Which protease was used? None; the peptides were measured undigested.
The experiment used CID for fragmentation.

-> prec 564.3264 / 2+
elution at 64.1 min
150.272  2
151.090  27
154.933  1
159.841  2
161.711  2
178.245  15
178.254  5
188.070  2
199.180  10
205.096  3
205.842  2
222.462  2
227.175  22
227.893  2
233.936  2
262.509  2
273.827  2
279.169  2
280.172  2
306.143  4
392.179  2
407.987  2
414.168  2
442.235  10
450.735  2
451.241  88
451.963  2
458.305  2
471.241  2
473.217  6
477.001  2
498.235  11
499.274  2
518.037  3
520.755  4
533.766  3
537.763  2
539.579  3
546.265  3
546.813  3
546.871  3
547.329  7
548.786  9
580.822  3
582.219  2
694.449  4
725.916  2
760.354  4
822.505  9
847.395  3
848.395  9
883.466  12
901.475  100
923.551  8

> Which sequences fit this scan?
ILPKELQTW [95%]

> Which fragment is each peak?
199.180 a2 | 205.096 y1 | 227.175 b2 | 306.143 y2 | 442.235 y7-H2O++ | 451.241 y7++ | 499.274 y8-NH3++ | 694.449 b6 | 822.505 b7 | 883.466 y7-H2O | 901.475 y7 | 923.551 b8

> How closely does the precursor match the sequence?
By calculation the m/z is 564.3266, which means an error of -0.4 ppm.